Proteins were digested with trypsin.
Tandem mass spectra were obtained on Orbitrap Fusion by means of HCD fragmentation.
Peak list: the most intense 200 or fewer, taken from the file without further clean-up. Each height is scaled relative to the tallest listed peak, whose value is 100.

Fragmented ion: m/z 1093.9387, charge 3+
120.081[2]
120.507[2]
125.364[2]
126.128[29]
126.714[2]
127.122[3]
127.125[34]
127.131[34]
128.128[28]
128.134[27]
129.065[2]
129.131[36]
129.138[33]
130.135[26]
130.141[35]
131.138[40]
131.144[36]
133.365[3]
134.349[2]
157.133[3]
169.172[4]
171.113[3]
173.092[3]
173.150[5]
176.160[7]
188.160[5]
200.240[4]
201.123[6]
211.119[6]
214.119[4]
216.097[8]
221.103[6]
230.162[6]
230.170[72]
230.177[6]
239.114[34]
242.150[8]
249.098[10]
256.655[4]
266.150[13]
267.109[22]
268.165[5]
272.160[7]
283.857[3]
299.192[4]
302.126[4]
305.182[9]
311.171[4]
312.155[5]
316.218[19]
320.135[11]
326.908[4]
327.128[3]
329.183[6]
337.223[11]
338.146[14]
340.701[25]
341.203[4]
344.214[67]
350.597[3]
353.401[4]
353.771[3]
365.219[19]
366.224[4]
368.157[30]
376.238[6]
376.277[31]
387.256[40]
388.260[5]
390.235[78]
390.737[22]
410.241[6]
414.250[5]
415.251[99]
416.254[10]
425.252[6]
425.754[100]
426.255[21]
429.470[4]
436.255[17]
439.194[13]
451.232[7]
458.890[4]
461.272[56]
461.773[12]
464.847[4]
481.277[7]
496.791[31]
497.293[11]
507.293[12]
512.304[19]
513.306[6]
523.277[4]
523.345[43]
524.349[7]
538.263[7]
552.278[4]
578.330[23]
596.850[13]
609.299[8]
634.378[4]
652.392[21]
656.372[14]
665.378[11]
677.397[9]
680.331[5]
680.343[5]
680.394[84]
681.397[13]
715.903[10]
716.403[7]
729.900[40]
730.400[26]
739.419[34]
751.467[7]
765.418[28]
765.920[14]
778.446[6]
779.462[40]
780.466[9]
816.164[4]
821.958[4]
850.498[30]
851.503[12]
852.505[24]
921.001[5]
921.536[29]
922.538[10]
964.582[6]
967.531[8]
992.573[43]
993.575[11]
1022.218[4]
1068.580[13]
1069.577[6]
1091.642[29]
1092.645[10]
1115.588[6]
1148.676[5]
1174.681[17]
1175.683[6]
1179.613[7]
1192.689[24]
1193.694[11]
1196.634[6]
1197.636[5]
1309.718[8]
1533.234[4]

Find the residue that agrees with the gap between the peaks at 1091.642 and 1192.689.
The peaks are 101.047 apart, matching threonine (T) with residue mass 101.048.

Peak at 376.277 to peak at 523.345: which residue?
For a gap of 147.068, the match is phenylalanine (F), with residue mass 147.068.

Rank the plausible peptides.
[TMT6plex]-NAPPAVAAAVTHEAISQLLQTDLSEFK[TMT6plex]
Match probability: 0.99

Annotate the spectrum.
{"120.081": "F immonium", "126.128": "tag reporter", "127.122": "tag reporter", "127.125": "tag reporter", "127.131": "tag reporter", "128.128": "tag reporter", "128.134": "tag reporter", "129.131": "tag reporter", "129.138": "tag reporter", "130.135": "tag reporter", "130.141": "tag reporter", "131.138": "tag reporter", "131.144": "tag reporter", "171.113": "AV internal", "201.123": "VT internal", "211.119": "TH-CO internal", "214.119": "AAA internal", "216.097": "SQ internal", "221.103": "TH-H2O internal", "230.170": "tag ion", "239.114": "TH internal", "242.150": "QL internal", "249.098": "HE-H2O internal", "266.150": "APP internal", "267.109": "HE internal", "268.165": "PAV internal", "272.160": "AVT internal", "311.171": "ISQ-H2O internal", "316.218": "a1", "320.135": "HEA-H2O internal", "329.183": "ISQ internal", "338.146": "HEA internal", "344.214": "b1", "365.219": "PPAV internal", "366.224": "PPAV internal M+1", "368.157": "THE internal", "376.277": "y1", "387.256": "a2", "388.260": "a2 M+1", "410.241": "PAVAA internal", "415.251": "b2", "416.254": "b2 M+1", "436.255": "PPAVA internal", "439.194": "THEA internal", "451.232": "HEAI internal", "481.277": "PAVAAA internal", "507.293": "PPAVAA internal", "512.304": "b3", "513.306": "b3 M+1", "523.345": "y2", "524.349": "y2 M+1", "634.378": "y3-H2O", "652.392": "y3", "656.372": "b12-H2O++", "665.378": "b12++", "680.394": "b5", "681.397": "b5 M+1", "729.900": "b13++", "730.400": "b13++ M+1", "739.419": "y4", "751.467": "a6", "765.418": "b14++", "765.920": "b14++ M+1", "779.462": "b6", "780.466": "b6 M+1", "821.958": "b15++", "850.498": "b7", "851.503": "b7 M+1", "852.505": "y5", "921.001": "b17-NH3++", "921.536": "b8", "922.538": "b8 M+1", "964.582": "a9", "967.531": "y6", "992.573": "b9", "993.575": "b9 M+1", "1068.580": "y7", "1069.577": "y7 M+1", "1091.642": "b10", "1092.645": "b10 M+1", "1174.681": "b11-H2O", "1175.683": "b11-H2O M+1", "1179.613": "y8-NH3", "1192.689": "b11", "1193.694": "b11 M+1", "1196.634": "y8", "1197.636": "y8 M+1", "1309.718": "y9"}

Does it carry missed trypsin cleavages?
None present.

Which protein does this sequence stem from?
Protein phosphatase 1F (Ppm1f, Q9WVR7), residues 69 to 95.

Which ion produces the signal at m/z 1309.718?
The m/z 1309.718 peak is y9, meaning the last 9 residues (LQTDLSEFK), charge 1+.

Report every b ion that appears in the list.
b1, b2, b3, b5, b6, b7, b8, b9, b10, b11, b12, b13, b14 and b15.